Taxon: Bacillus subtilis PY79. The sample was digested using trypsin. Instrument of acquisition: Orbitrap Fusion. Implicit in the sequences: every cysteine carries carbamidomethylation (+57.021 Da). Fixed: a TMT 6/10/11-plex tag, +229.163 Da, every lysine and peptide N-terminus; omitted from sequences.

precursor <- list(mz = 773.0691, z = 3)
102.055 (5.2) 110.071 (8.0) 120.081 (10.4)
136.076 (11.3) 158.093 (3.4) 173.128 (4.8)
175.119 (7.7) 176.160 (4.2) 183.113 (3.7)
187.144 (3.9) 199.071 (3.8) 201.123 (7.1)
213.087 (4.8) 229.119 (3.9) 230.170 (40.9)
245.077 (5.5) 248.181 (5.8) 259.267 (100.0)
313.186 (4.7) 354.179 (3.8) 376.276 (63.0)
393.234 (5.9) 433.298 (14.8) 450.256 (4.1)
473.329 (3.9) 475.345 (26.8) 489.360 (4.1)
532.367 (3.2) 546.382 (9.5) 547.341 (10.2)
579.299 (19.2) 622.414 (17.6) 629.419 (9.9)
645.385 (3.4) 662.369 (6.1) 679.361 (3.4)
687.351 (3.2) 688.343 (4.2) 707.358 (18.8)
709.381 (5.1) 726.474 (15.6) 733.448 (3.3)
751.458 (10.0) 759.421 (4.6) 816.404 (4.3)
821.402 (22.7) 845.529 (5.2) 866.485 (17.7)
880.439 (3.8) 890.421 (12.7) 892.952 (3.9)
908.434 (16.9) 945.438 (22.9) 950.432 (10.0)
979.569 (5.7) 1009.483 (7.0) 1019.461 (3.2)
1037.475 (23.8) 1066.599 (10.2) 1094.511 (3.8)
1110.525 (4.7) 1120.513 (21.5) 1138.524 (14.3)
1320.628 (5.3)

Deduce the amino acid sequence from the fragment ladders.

The precursor has m/z 773.0691 and charge 3+, which gives a neutral mass of 2316.185 Da.

Reading the y ions from the C-terminus, with water plus a proton (19.018) as the start:
y1 376.276: +357.258 = K(+229.16)
y2 475.345: +99.069 = V
y3 622.414: +147.069 = F
y4 751.458: +129.044 = E
y5 866.485: +115.027 = D
y6 979.569: +113.084 = L/I
y7 1066.599: +87.030 = S
Taking the last y ion from MH+ leaves 1250.59 = a gap of unknown composition

b ladder from the N-terminus, baseline proton = 1.007:
b1 393.234: +392.227 = Y with the terminal +229.16
b2 450.256: +57.022 = G
b3 579.299: +129.043 = E
b4 707.358: +128.059 = Q
b5 821.402: +114.044 = N
b6 908.434: +87.032 = S
b7 1037.475: +129.041 = E
b8 1138.524: +101.049 = T

Given the precursor mass, the b ion at 1138.524 and the y ion at 1066.599 break bonds that are 113.08 apart: L/I

Peptide matched to the spectrum: YGEQNSETISLDEFVK, computed mass 2316.189 Da. The steps do not tell L from I, so the letters chosen there are not shown by the ladders.

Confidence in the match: 99%
Fragment annotation:
ion	m/z
y_1	376.276
y_2	475.345
y_3	622.414
y_4	751.458
y_5	866.485
y_6	979.569
y_7	1066.599
b_1	393.234
b_2	450.256
b_3	579.299
b_4	707.358
b_5	821.402
b_6	908.434
b_7	1037.475
b_8	1138.524
y_4-H2O	733.448
b_6-H2O	890.421
b_7-H2O	1019.461
b_8-H2O	1120.513
b_10-H2O	1320.628
a_4	679.361
a_6	880.439
a_7	1009.483
a_8	1110.525
int(IS-CO)	173.128
int(IS-H2O)	183.113
int(IS)	201.123
int(LD)	229.119
int(DE)	245.077
E immonium	102.055
F immonium	120.081
Y immonium	136.076
cleaved tag	230.170